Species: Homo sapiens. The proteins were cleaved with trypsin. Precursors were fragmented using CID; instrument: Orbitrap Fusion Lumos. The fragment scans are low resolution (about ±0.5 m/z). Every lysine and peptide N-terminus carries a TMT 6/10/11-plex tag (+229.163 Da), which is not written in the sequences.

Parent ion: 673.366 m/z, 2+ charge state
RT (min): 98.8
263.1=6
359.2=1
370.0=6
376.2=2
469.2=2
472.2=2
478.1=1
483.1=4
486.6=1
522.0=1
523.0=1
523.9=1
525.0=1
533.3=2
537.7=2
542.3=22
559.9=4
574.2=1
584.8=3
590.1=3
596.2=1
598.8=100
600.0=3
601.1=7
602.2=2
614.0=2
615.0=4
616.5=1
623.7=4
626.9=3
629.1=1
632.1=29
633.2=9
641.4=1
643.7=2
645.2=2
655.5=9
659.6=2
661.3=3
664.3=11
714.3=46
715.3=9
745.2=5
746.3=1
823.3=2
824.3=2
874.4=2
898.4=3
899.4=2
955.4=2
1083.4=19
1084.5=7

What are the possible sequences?
EIELPSGQLM (confidence 99%)

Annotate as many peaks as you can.
263.1 y_2 | 632.1 y_6 | 745.2 y_7 | 472.2 b_2 | 601.1 b_3 | 714.3 b_4 | 898.4 b_6 | 955.4 b_7 | 1083.4 b_8 | 664.3 prec-H2O++ | 602.2 b_3 isotope | 633.2 y_6 isotope | 715.3 b_4 isotope | 746.3 y_7 isotope | 899.4 b_6 isotope | 1084.5 b_8 isotope